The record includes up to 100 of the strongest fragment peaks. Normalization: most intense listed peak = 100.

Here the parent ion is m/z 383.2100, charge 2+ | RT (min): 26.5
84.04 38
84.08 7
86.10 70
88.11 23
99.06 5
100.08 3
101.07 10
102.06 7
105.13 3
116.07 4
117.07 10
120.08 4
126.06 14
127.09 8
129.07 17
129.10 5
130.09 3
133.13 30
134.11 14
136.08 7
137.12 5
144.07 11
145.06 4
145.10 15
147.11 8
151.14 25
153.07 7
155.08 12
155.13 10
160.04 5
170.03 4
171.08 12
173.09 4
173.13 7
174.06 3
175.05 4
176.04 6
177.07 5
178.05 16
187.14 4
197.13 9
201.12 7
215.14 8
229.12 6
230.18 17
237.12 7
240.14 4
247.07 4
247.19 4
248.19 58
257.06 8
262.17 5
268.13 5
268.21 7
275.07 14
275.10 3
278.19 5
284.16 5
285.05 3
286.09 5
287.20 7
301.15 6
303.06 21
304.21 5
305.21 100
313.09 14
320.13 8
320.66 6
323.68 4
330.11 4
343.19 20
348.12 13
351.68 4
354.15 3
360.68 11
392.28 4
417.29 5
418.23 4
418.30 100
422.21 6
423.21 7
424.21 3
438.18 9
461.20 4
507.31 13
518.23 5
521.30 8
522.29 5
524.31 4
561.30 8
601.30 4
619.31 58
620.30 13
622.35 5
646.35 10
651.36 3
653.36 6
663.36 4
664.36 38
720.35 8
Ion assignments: no ion series assigned
Peptide: unknown
Neutral mass: 764.405 Da

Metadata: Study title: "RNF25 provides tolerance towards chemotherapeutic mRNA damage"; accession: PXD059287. Species: Homo sapiens. Sample details: strain: HAP1; material: cells; dose: 5 µM; time: 4 hours; extract: diGly (ubiquitin remnant) peptide enrichment. Digestion of the proteins employed trypsin. Spectra were recorded on Q Exactive Plus using HCD fragmentation.